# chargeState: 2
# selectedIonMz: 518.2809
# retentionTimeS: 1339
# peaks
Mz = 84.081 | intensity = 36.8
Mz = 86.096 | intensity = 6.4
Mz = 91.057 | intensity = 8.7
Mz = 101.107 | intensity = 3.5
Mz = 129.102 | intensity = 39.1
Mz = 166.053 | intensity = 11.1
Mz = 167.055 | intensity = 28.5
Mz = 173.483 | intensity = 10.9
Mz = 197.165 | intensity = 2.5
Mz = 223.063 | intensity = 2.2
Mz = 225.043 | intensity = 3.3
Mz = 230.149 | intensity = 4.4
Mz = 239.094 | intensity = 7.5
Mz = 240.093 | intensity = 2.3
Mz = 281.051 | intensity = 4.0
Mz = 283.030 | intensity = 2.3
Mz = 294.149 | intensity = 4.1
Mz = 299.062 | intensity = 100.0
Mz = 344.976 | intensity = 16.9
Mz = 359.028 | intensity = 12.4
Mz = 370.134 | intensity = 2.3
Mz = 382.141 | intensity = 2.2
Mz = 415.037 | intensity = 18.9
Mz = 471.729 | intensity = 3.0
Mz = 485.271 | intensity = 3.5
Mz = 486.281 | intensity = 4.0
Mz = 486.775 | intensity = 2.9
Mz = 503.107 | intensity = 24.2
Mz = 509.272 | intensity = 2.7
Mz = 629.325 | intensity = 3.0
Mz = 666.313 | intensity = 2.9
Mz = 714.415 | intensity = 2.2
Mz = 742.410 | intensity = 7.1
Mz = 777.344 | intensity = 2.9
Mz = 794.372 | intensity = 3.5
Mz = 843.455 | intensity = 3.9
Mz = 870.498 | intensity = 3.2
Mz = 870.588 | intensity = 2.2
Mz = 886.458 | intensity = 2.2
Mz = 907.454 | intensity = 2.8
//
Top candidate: KLQDGSIKM[+15.9949]
Probability correct: 0.90
Modified residues: oxidation on M9
Molecular formula: C43H78N12O15S
Mass error: +4.1 ppm
Matched intensity: 27%
Bonds covered: 7 of 8
Protein: Protein-L-isoaspartate(D-aspartate) O-methyltransferase (PCMT1, P22061)
Location: 197-205
Measured neutral mass: 1034.547 Da
Ion assignments:
- immonium K-17, 84.081
- immonium L/I, 86.096
- a_1, 101.107
- y_1, 166.053
- y_2-64, 230.149
- y_2, 294.149
- b_4, 485.271
- parent-64^2, 486.281
- parent-18^2, 509.272
- b_6, 629.325
- y_6, 666.313
- a_7, 714.415
- b_7, 742.410
- y_7-17, 777.344
- y_7, 794.372
- y_8-64, 843.455
- b_8, 870.498
- y_8, 907.454

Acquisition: Sampled organism(s): Homo sapiens. Conditions of this sample: run type: fraction series; strain: SK-N-MC expressing HLA-A*02:01; material: cells; health: Ewing sarcoma; treatment: interferon gamma; dose: 100 IU/mL; time: 24 h; extract: HLA class I peptides (bb7.2 immunoprecipitation); fraction: 4. Proteolytic digestion was not part of the sample preparation. The fragmentation method was HCD, and the measurements were made on Orbitrap Fusion.